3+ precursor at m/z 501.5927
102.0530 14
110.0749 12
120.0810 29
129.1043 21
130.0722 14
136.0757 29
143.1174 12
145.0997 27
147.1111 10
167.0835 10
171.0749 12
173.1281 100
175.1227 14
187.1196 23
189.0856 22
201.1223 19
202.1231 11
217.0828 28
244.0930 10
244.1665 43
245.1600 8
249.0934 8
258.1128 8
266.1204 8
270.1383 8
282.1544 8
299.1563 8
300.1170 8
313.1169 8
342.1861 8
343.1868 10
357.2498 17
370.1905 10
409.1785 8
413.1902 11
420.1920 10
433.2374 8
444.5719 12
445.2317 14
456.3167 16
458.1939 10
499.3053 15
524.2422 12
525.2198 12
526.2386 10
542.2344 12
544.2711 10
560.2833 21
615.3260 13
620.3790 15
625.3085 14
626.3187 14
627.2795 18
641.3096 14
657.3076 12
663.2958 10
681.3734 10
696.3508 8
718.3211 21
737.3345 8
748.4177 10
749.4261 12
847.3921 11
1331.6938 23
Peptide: QHFEVNEYVLPK - almost certain, 99%
Chemical formula: C70H103N17O20 | Calculated monoisotopic mass: 1501.7565 Da | Precursor error: -0.2 ppm | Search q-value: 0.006 | From protein: TEP1-F (Q8IT76) | Location: 212-223 | Species: Ornithodoros moubata | Observed mass: 1501.756 Da | Stretches of unproven order: Q1-H2, E7-Y8
Labelled peaks:
102.0530 14 unknown
110.0749 12 unknown
120.0810 29 immonium F
129.1043 21 unknown
130.0722 14 unknown
136.0757 29 immonium Y
143.1174 12 unknown
145.0997 27 unknown
147.1111 10 y1
167.0835 10 unknown
171.0749 12 unknown
173.1281 100 unknown
175.1227 14 unknown
187.1196 23 unknown
189.0856 22 unknown
201.1223 19 unknown
202.1231 11 unknown
217.0828 28 unknown
244.0930 10 unknown
244.1665 43 y2
245.1600 8 unknown
249.0934 8 b2-NH3
258.1128 8 unknown
266.1204 8 b2
270.1383 8 unknown
282.1544 8 unknown
299.1563 8 unknown
300.1170 8 unknown
313.1169 8 unknown
342.1861 8 unknown
343.1868 10 unknown
357.2498 17 y3
370.1905 10 unknown
409.1785 8 unknown
413.1902 11 b3
420.1920 10 unknown
433.2374 8 unknown
444.5719 12 unknown
445.2317 14 unknown
456.3167 16 y4
458.1939 10 unknown
499.3053 15 unknown
524.2422 12 unknown
525.2198 12 unknown
526.2386 10 unknown
542.2344 12 b4
544.2711 10 unknown
560.2833 21 unknown
615.3260 13 unknown
620.3790 15 unknown
625.3085 14 unknown
626.3187 14 unknown
627.2795 18 unknown
641.3096 14 b5
657.3076 12 unknown
663.2958 10 unknown
681.3734 10 unknown
696.3508 8 unknown
718.3211 21 unknown
737.3345 8 b6-H2O
748.4177 10 y6
749.4261 12 unknown
847.3921 11 unknown
1331.6938 23 unknown

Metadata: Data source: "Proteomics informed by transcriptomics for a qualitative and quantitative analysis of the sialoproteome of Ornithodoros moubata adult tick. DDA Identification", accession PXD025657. Derived from Ornithodoros moubata. The sample: material: saliva; time: adult. Cleaved with trypsin. Instrument = TripleTOF 6600.